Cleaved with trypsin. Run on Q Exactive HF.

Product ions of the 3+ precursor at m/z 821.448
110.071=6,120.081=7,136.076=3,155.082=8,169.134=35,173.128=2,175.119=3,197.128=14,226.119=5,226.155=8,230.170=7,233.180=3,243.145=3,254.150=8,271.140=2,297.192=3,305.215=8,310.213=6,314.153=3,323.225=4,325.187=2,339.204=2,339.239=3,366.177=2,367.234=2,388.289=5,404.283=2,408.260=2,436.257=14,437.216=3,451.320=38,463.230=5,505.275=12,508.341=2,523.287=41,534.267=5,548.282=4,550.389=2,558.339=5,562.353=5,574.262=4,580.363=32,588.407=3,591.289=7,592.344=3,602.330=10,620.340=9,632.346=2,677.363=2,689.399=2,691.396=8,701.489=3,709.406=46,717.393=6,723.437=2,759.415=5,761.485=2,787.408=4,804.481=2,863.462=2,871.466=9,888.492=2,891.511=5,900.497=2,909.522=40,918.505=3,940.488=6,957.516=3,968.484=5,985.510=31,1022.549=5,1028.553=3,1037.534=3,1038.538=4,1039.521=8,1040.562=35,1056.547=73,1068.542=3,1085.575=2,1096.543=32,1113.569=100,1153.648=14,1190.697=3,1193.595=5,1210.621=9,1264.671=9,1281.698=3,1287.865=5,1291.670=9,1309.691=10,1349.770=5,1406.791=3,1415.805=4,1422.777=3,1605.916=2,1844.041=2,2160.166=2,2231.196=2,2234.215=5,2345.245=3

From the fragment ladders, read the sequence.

A precursor at m/z 821.448 with charge 3+ means a neutral mass of 2461.322 Da.

With water plus a proton (19.018) as the starting point, the y ladder from the C-terminus reads:
y1 451.320: +432.302 = K(+304.21)
y2 580.363: +129.043 = E
y3 709.406: +129.043 = E
y5 909.522: +200.116 = a mass that would fit L/I + S, or T + V
y6 1040.562: +131.040 = M
y7 1153.648: +113.086 = L/I
y9 1349.770: +196.122 = a mass that would fit P + V
y10 1406.791: +57.021 = G
Between the last y ion and the whole peptide (MH+): 1055.54 = a stretch of undetermined residues

Beginning at a proton (1.007), read the b ions from the N-terminus:
b1 436.257: +435.250 = M with the terminal +304.21
b2 523.287: +87.030 = S
b3 620.340: +97.053 = P
b4 717.393: +97.053 = P
b6 871.466: +154.073 = a mass that would fit G + P
b7 985.510: +114.044 = N
b8 1056.547: +71.037 = A
b9 1113.569: +57.022 = G
b10 1210.621: +97.052 = P
b11 1309.691: +99.070 = V
b12 1422.777: +113.086 = L/I

Reading, N- to C-terminus: [TMTpro]-MSPP(154.073 Da)NAGPVLM(200.116 Da)EEK[TMTpro] (unresolved stretches are given as masses). L = Leu or Ile.

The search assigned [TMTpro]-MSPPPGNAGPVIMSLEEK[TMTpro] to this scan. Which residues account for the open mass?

154.073 Da is PG, whose residues add up to 154.074.
200.116 Da is SL, whose residues add up to 200.116.
The whole peptide comes to 2461.321 Da, against 2461.322 measured.

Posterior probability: 0.99
What each peak is:
y(1)+ 451.320
y(2)+ 580.363
y(3)+ 709.406
y(5)+ 909.522
y(6)+ 1040.562
y(7)+ 1153.648
y(9)+ 1349.770
y(10)+ 1406.791
b(1)+ 436.257
b(2)+ 523.287
b(3)+ 620.340
b(4)+ 717.393
b(6)+ 871.466
b(7)+ 985.510
b(8)+ 1056.547
b(9)+ 1113.569
b(10)+ 1210.621
b(11)+ 1309.691
b(12)+ 1422.777
y(2)-H2O+ 562.353
y(3)-H2O+ 691.396
y(4)-H2O+ 804.481
y(5)-H2O+ 891.511
y(6)-H2O+ 1022.549
b(2)-H2O+ 505.275
b(3)-H2O+ 602.330
b(7)-NH3+ 968.484
b(8)-H2O+ 1038.538
b(8)-NH3+ 1039.521
b(9)-NH3+ 1096.543
b(10)-NH3+ 1193.595
b(11)-H2O+ 1291.670
a(1)+ 408.260
a(3)+ 592.344
a(4)+ 689.399
a(7)+ 957.516
a(8)+ 1028.553
a(9)+ 1085.575
a(11)+ 1281.698
internal-PG 155.082
internal-PV-CO 169.134
internal-PV 197.128
internal-AGP 226.119
internal-GPV 254.150
internal-PVI 310.213
internal-AGPV 325.187
internal-PPGN 366.177
internal-GPVI 367.234
internal-PPGNA 437.216
internal-PPPGN 463.230
internal-PPPGNA 534.267
tag ion 305.215